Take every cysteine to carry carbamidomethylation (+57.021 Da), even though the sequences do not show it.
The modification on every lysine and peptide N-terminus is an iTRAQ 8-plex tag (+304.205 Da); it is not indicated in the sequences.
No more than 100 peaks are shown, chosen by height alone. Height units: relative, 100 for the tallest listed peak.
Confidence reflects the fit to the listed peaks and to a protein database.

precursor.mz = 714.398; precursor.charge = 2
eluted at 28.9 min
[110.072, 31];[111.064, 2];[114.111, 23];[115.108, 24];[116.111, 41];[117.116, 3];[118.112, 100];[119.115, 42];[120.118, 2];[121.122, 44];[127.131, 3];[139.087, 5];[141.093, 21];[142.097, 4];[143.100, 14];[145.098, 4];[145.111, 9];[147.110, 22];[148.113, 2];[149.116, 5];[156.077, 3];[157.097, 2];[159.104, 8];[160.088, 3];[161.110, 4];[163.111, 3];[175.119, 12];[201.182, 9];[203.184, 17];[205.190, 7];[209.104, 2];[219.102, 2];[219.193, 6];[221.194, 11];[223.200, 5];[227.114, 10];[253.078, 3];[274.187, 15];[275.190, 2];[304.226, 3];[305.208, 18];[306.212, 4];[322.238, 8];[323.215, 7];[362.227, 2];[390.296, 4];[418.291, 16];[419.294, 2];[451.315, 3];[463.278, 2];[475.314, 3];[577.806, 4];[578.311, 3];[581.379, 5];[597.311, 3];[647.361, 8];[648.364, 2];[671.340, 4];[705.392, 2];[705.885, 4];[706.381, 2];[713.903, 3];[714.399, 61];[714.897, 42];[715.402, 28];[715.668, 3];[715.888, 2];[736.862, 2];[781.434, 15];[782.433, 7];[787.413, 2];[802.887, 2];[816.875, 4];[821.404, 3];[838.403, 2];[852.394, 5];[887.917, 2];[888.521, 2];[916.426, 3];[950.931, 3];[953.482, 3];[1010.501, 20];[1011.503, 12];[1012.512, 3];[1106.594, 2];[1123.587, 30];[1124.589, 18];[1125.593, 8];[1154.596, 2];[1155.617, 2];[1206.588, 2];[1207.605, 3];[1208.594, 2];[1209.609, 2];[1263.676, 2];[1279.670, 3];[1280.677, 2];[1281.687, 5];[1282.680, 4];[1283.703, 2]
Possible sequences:
- LGGDLAGHEVR (secure)
Chemical formula: C54[13C]7H102N19[15N]O19
Intensity explained: 61%
Labelled peaks: 175.119 y1 | 274.187 y2 | 597.311 y5 | 781.434 y7 | 953.482 y9 | 1010.501 y10 | 418.291 b1 | 475.314 b2 | 647.361 b4 | 888.521 b7 | 1154.596 b9 | 577.806 b9(2+) | 390.296 a1 | 705.392 precursor-H2O(2+) | 705.885 precursor-NH3(2+) | 714.399 precursor(2+) | 110.072 Imm-H | 114.111 tag reporter | 115.108 tag reporter | 116.111 tag reporter | 117.116 tag reporter | 118.112 tag reporter | 119.115 tag reporter | 120.118 tag reporter | 121.122 tag reporter | 275.190 y2 iso1 | 419.294 b1 iso1 | 578.311 b9(2+) iso1 | 648.364 b4 iso1 | 706.381 precursor-NH3(2+) iso1 | 714.897 precursor(2+) iso1 | 715.402 precursor(2+) iso2 | 782.433 y7 iso1 | 1011.503 y10 iso1 | 1012.512 y10 iso2

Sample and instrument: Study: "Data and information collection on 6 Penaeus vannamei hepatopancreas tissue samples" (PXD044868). Origin (species): Penaeus vannamei. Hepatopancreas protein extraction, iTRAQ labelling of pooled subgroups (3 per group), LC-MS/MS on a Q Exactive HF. Experimental condition: material: hepatopancreas; treatment: white spot syndrome virus infection; time: 12 h post infection. The proteins had been digested by trypsin. The instrument used was Q Exactive HF.